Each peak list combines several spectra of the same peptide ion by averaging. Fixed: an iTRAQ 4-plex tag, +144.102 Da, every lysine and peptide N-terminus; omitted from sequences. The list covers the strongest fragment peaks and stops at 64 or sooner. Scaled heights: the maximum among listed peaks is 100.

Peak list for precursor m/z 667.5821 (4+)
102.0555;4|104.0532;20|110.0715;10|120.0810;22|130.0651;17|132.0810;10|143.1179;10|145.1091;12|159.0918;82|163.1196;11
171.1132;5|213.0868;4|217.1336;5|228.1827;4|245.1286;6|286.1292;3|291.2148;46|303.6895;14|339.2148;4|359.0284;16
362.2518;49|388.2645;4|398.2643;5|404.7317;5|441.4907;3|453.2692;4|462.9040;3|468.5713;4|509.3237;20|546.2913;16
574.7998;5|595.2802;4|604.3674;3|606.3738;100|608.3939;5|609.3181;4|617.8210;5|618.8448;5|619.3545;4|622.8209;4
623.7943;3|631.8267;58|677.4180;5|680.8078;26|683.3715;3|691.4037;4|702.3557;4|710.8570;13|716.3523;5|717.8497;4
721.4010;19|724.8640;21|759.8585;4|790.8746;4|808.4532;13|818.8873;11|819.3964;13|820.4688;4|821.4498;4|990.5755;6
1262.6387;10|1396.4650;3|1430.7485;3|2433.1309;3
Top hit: PRPLS[Phospho]MPADGNWMGIVDPFAK
Estimated probability: 99%
Competing matches: n/a
Chemical formula: C112[13C]6H184N29[15N]2O33PS2; Share of listed intensity explained: 79%; Bonds covered: 12 of 20; From protein: Connector enhancer of kinase suppressor of ras 3 (Cnksr3, Q8BMA3); Location: 429-449; Order taken from the database: P1-R2, P3-L4, S5-D9, W12-M13, G14-I15
Ion assignments: 104.0532 = immonium M, 120.0810 = immonium F, 143.1179 = int GI-CO, 145.1091 = cleaved tag, 159.0918 = immonium W, 171.1132 = int GI, 213.0868 = int DP, 217.1336 = int PF-CO, 245.1286 = int PF, 291.2148 = y1, 303.6895 = y4 2+, 339.2148 = b5-H3PO4 2+, 362.2518 = y2, 398.2643 = b2, 404.7317 = b6-H3PO4 2+, 453.2692 = b7-H3PO4 2+, 509.3237 = y3, 546.2913 = b9-H3PO4 2+, 574.7998 = b10-H3PO4 2+, 595.2802 = b9 2+, 606.3738 = y4, 608.3939 = b4, 623.7943 = b10 2+, 631.8267 = b11-H3PO4 2+, 677.4180 = b5-H3PO4, 680.8078 = b11 2+, 702.3557 = y11-H2O 2+, 721.4010 = y5, 724.8640 = b12-H3PO4 2+, 808.4532 = b6-H3PO4, 818.8873 = b14-H3PO4 2+, 819.3964 = b14-H3PO4 2+ iso1, 820.4688 = y6, 990.5755 = y8, 1262.6387 = b11-H3PO4

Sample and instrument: The sample was prepared from Mus musculus. Fragment ions were generated by HCD.